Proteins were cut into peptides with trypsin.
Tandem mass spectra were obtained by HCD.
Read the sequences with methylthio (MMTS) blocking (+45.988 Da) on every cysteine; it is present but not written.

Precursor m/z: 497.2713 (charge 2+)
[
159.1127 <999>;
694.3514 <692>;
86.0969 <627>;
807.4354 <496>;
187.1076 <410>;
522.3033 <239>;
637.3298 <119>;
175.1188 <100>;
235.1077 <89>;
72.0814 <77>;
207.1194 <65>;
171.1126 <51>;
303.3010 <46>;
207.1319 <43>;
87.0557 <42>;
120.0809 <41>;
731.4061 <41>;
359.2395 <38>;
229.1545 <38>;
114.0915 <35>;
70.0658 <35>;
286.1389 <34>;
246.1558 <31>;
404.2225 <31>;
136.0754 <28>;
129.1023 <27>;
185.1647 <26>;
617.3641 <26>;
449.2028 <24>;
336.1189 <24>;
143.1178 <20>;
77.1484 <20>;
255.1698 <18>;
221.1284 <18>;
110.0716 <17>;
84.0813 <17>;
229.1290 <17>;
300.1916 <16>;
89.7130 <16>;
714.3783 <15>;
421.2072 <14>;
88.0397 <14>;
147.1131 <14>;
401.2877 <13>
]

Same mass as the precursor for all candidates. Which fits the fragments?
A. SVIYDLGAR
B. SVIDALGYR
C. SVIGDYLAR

Option C. Compare the matched b and y ions: 7 for A, 6 for B and 10 for C.

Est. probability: 99%
Ions assigned: immonium V (72.0814) | immonium L/I (86.0969) | immonium D (88.0397) | immonium Y (136.0754) | internal IG-CO (143.1178) | a2+ (159.1127) | internal IG (171.1126) | y1+ (175.1188) | b2+ (187.1076) | y2-NH3+ (229.1290) | y2+ (246.1558) | internal IGD (286.1389) | b3+ (300.1916) | internal GDY (336.1189) | y3+ (359.2395) | y7++ (404.2225) | internal IGDY (449.2028) | y4+ (522.3033) | y5+ (637.3298) | y6+ (694.3514) | y7+ (807.4354)